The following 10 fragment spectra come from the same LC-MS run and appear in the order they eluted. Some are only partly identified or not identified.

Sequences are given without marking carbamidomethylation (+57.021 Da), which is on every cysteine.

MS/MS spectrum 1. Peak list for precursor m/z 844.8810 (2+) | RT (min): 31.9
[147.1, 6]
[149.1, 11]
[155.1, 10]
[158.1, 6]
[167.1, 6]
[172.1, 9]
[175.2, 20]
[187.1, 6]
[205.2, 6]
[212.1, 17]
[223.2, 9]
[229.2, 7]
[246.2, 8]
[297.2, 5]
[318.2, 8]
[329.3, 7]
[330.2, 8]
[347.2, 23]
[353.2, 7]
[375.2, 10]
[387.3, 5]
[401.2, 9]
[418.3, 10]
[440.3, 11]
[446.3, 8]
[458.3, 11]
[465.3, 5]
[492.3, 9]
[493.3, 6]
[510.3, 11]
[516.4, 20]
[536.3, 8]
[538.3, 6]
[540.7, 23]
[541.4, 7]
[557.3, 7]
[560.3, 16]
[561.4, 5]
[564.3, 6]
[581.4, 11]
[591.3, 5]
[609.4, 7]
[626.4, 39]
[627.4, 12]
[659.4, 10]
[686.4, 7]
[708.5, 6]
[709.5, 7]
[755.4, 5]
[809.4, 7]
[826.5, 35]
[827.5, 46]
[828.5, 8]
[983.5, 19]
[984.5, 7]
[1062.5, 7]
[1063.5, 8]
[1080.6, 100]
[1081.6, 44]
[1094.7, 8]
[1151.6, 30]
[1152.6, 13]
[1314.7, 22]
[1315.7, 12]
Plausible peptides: {"GPGYYAPPMEGEHQR": "secure"}
Mass error: +3.6 ppm
Intensity explained: 57%
Cleavages seen: 10 of 14
Taxon: Trypanosoma brucei
Peak identities: 175.2 y1+, 440.3 y3+, 626.4 y5+, 755.4 y6+, 983.5 y8+, 492.3 y8++, 1080.6 y9+, 540.7 y9++, 1151.6 y10+, 1314.7 y11+, 155.1 b2+, 212.1 b3+, 375.2 b4+, 538.3 b5+, 1063.5 b10+, 158.1 y1-NH3+, 1062.5 y9-H2O+, 591.3 b6-H2O+, 347.2 a4+, 510.3 a5+, 581.4 a6+, 627.4 y5+ iso1, 984.5 y8+ iso1, 1081.6 y9+ iso1, 1152.6 y10+ iso1, 1315.7 y11+ iso1

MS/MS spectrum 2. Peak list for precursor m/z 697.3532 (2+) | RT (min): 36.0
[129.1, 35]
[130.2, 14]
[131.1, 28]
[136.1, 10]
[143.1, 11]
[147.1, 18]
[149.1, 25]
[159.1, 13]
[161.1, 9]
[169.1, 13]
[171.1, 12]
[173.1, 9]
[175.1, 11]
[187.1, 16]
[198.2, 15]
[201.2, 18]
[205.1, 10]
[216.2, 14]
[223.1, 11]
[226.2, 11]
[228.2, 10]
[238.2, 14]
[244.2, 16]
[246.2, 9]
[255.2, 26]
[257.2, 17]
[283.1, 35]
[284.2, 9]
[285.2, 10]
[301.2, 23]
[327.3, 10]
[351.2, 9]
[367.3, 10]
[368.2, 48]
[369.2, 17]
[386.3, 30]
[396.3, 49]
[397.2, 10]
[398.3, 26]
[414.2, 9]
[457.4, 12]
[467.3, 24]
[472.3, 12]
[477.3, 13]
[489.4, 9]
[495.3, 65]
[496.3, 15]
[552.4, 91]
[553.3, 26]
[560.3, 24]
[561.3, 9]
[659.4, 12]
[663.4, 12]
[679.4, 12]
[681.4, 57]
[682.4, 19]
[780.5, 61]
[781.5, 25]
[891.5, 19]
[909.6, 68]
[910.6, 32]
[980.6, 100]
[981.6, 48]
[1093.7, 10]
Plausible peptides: {"EGGGLAEVEGPPGPK": "secure"}
Mass error: +2.4 ppm
Intensity explained: 69%
Cleavages seen: 10 of 14
Taxon: Trypanosoma brucei
Peak identities: 147.1 y1+, 398.3 y4+, 495.3 y5+, 552.4 y6+, 681.4 y7+, 780.5 y8+, 909.6 y9+, 980.6 y10+, 1093.7 y11+, 187.1 b2+, 414.2 b5+, 129.1 y1-H2O+, 477.3 y5-H2O+, 663.4 y7-H2O+, 891.5 y9-H2O+, 169.1 b2-H2O+, 396.3 b5-H2O+, 467.3 b6-H2O+, 159.1 a2+, 216.2 a3+, 386.3 a5+, 457.4 a6+, 226.2 b3-H2O+ or y2-H2O+, 244.2 b3+ or y2+, 283.1 b4-H2O+ or y3-H2O+, 301.2 b4+ or y3+, 397.2 b5-H2O+ iso1, 496.3 y5+ iso1, 553.3 y6+ iso1, 682.4 y7+ iso1, 781.5 y8+ iso1, 910.6 y9+ iso1, 981.6 y10+ iso1

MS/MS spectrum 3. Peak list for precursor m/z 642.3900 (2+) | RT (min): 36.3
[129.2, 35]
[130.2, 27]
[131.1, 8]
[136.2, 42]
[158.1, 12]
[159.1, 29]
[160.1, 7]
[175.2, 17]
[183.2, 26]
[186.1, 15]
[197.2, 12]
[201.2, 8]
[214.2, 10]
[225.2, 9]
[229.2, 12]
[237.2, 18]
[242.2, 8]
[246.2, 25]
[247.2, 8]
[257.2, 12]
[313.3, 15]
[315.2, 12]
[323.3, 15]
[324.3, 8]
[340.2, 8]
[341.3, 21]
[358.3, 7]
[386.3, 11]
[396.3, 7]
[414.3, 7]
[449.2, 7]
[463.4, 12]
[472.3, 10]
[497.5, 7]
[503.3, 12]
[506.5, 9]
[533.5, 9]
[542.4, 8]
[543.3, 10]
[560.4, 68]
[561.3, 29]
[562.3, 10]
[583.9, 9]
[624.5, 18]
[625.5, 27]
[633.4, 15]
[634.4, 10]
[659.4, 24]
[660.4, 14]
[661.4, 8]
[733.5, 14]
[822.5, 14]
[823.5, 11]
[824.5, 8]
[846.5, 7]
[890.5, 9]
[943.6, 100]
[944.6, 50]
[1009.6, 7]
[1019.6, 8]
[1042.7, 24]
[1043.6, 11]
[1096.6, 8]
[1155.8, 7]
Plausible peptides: {"KIVPLTTEVAGR": "secure"}
Mass error: +3.6 ppm
Intensity explained: 36%
Cleavages seen: 6 of 11
Taxon: Trypanosoma brucei
Peak identities: 175.2 y1+, 733.5 y7+, 846.5 y8+, 943.6 y9+, 472.3 y9++, 1042.7 y10+, 1155.8 y11+, 242.2 b2+, 341.3 b3+, 158.1 y1-NH3+, 358.3 y7-H2O++, 225.2 b2-NH3+, 323.3 b3-H2O+, 533.5 b5-H2O+, 313.3 a3+, 624.5 a6+, 214.2 y2-H2O+ or a2+, 633.4 parent-H2O++, 944.6 y9+ iso1, 1043.6 y10+ iso1

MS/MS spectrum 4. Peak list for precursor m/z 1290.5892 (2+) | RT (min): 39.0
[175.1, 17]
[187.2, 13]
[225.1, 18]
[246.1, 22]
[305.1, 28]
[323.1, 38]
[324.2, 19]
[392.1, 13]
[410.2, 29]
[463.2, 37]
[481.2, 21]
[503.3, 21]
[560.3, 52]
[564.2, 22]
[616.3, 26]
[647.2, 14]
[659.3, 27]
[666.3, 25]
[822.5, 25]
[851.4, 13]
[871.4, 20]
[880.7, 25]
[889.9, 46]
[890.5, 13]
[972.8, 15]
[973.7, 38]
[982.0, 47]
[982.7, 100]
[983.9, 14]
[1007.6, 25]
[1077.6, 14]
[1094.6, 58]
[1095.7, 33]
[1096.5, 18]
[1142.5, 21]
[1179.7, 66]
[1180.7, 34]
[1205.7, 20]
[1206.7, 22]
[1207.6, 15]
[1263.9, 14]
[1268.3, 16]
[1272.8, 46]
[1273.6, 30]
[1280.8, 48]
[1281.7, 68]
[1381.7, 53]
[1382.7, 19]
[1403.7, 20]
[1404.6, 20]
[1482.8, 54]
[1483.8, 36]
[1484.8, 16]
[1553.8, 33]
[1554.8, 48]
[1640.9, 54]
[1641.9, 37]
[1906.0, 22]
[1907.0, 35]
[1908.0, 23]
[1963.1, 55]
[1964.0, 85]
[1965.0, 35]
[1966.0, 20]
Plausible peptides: not identified

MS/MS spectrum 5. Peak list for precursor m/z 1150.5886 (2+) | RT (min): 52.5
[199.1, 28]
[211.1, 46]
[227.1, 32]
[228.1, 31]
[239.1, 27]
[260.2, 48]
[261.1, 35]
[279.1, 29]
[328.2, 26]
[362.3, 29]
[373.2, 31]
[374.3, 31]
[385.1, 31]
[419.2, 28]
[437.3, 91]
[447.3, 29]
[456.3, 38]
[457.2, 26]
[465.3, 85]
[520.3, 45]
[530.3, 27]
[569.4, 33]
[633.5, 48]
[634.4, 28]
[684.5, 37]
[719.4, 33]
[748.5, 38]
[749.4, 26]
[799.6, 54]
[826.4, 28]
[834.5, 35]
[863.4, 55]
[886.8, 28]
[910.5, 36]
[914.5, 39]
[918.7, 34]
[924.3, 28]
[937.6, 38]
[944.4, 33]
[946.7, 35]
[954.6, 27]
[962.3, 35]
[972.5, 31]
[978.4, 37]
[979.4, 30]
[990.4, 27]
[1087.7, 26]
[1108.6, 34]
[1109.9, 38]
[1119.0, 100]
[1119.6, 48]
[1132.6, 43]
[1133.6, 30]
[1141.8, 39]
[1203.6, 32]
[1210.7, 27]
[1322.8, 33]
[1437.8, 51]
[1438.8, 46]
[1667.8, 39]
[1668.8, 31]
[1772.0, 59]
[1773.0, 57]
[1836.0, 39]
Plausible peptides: no peptide assigned

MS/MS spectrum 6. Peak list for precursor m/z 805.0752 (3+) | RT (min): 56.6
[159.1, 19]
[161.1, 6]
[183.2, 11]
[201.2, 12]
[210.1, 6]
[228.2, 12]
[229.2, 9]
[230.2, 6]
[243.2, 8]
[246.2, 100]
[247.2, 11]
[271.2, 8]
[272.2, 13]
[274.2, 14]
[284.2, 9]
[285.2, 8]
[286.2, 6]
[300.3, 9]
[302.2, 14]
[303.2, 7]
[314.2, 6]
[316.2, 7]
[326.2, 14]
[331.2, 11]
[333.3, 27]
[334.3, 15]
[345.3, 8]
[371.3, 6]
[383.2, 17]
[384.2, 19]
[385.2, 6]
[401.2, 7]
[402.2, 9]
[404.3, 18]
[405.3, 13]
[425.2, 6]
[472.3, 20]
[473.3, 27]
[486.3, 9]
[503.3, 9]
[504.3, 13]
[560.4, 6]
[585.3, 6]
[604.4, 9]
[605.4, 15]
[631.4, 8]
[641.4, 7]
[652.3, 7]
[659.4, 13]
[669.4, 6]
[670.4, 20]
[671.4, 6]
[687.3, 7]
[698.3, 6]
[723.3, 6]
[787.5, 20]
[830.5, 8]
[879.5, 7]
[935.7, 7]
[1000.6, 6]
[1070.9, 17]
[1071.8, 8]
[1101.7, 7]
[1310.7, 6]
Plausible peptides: {"CIGGGVLSCGLTHTAVCPLDVVK": "probable"}
Mass error: +3.1 ppm
Intensity explained: 29%
Cleavages seen: 9 of 22
Taxon: Trypanosoma brucei
Peak identities: 246.2 y2+, 345.3 y3+, 830.5 y7+, 1000.6 y9+, 1101.7 y10+, 504.3 y14+++, 935.7 y17++, 1070.9 y21++, 274.2 b2+, 331.2 b3+, 228.2 y2-H2O+, 670.4 y6+ or y12++

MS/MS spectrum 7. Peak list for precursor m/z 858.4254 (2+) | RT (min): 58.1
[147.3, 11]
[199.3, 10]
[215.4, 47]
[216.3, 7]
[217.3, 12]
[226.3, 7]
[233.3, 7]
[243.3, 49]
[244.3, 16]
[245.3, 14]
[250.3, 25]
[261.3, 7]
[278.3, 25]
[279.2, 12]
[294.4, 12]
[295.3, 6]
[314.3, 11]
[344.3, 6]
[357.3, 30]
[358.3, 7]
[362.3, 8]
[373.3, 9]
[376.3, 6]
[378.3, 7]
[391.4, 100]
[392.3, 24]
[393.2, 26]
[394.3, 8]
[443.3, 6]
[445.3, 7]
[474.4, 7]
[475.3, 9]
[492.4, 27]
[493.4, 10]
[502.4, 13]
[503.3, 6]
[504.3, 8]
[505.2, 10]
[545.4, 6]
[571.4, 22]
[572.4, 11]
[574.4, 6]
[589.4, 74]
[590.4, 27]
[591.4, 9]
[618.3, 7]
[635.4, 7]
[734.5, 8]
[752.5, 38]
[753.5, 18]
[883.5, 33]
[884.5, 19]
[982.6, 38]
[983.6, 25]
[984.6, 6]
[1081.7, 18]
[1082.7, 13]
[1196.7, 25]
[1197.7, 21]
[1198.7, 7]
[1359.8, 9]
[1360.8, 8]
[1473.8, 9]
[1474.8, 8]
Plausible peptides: {"LENYDVVMYPTPFK": "secure"}
Mass error: +5.0 ppm
Intensity explained: 71%
Cleavages seen: 11 of 13
Taxon: Trypanosoma brucei
Peak identities: 147.3 y1+, 294.4 y2+, 391.4 y3+, 589.4 y5+, 752.5 y6+, 883.5 y7+, 982.6 y8+, 1081.7 y9+, 1196.7 y10+, 1359.8 y11+, 1473.8 y12+, 243.3 b2+, 357.3 b3+, 635.4 b5+, 734.5 b6+, 373.3 y3-H2O+, 474.4 y4-H2O+, 475.3 y4-NH3+, 571.4 y5-H2O+, 502.4 b4-H2O+, 618.3 b5-NH3+, 215.4 a2+, 492.4 y4+ or a4+, 358.3 b3+ iso1, 392.3 y3+ iso1, 590.4 y5+ iso1, 753.5 y6+ iso1, 884.5 y7+ iso1, 983.6 y8+ iso1, 1082.7 y9+ iso1, 1197.7 y10+ iso1, 1360.8 y11+ iso1, 1474.8 y12+ iso1

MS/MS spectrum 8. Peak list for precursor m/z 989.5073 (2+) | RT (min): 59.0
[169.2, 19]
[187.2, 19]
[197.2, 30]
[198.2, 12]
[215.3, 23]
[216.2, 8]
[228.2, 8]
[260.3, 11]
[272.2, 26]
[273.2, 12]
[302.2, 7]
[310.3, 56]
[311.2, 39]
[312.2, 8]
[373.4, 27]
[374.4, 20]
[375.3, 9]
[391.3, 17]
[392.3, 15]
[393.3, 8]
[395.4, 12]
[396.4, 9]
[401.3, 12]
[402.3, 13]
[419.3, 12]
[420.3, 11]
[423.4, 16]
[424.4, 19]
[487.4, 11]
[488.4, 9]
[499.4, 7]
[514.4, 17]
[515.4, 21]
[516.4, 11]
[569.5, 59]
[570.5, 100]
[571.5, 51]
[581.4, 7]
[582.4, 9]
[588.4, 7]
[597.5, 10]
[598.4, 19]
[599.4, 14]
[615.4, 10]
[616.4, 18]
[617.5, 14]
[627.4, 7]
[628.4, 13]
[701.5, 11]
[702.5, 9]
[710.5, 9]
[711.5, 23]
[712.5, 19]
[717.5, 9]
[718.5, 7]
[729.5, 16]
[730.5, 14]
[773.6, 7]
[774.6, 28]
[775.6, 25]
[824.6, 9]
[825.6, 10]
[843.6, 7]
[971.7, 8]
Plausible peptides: no reliable match

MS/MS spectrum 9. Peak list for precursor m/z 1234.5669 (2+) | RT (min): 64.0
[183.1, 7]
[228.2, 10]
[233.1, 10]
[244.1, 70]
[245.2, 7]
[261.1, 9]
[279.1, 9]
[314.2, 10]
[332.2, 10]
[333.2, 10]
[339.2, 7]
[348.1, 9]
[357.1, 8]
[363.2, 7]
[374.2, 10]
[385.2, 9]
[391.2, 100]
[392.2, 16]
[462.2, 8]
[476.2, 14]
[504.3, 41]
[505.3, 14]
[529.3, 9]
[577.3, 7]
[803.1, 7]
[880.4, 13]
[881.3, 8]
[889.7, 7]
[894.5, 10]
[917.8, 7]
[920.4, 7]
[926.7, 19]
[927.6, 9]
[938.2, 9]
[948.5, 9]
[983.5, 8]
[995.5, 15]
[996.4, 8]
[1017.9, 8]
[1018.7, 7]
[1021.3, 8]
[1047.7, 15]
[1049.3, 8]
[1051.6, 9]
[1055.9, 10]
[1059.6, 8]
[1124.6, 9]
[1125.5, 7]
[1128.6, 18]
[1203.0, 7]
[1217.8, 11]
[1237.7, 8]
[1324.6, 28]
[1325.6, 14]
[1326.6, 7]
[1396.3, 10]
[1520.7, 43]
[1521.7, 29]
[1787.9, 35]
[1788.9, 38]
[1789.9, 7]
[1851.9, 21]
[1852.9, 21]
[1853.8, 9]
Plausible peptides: {"DQFILPSM[+15.9949]PVSLEDSSEDWEK": "secure"}
Mass error: +3.7 ppm
Intensity explained: 58%
Cleavages seen: 12 of 20
Taxon: Trypanosoma brucei
Peak identities: 462.2 y3+, 577.3 y4+, 880.4 y7+, 995.5 y8+, 1124.6 y9+, 1237.7 y10+, 1324.6 y11+, 1520.7 y13+, 1851.9 y16+, 926.7 y16++, 244.1 b2+, 391.2 b3+, 504.3 b4+, 948.5 b8+, 374.2 b3-NH3+, 363.2 a3+, 476.2 a4+, 920.4 a8+, 392.2 b3+ iso1, 505.3 b4+ iso1, 881.3 y7+ iso1, 996.4 y8+ iso1, 1125.5 y9+ iso1, 1325.6 y11+ iso1, 1521.7 y13+ iso1, 1852.9 y16+ iso1

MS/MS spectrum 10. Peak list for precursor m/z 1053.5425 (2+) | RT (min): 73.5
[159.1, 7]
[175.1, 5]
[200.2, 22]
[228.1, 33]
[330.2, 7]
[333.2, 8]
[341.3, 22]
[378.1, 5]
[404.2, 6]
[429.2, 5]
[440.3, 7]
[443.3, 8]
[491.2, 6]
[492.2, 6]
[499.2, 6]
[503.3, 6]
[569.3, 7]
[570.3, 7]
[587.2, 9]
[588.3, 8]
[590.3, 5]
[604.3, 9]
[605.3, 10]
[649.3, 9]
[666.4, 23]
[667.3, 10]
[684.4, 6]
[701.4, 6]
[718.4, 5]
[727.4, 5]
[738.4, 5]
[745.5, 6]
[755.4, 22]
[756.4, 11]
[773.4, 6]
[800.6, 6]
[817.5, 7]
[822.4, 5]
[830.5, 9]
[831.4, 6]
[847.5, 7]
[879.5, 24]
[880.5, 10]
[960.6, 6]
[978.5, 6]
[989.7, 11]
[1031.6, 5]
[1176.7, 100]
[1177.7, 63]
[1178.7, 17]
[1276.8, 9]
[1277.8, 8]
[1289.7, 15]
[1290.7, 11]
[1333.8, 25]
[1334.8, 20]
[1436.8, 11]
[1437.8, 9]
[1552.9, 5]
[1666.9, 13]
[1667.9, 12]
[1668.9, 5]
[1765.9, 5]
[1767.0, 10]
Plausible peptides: {"NILVDDFLPTVGGVPCYAR": "secure"}
Mass error: +4.2 ppm
Intensity explained: 57%
Cleavages seen: 12 of 18
Peak identities: 175.1 y1+, 569.3 y4+, 666.4 y5+, 822.4 y7+, 879.5 y8+, 978.5 y9+, 1176.7 y11+, 1289.7 y12+, 1436.8 y13+, 1666.9 y15+, 1765.9 y16+, 228.1 b2+, 341.3 b3+, 440.3 b4+, 817.5 b7+, 649.3 y5-NH3+, 960.6 y9-H2O+, 800.6 b7-NH3+, 200.2 a2+, 667.3 y5+ iso1, 880.5 y8+ iso1, 1177.7 y11+ iso1, 1290.7 y12+ iso1, 1437.8 y13+ iso1, 1667.9 y15+ iso1

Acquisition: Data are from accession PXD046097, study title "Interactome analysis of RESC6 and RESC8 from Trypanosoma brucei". Sample: Trypanosoma brucei. Experimental condition: strain: procyclic form 29-13; material: mitochondrial extract; extract: streptavidin pulldown of biotinylated proteins; genotype: RESC8-TurboID, RESC14 RNAi. The digest was prepared with trypsin. Fragmentation was carried out by HCD, with Orbitrap Fusion Lumos as the instrument. Fragment tolerance: 0.5 m/z.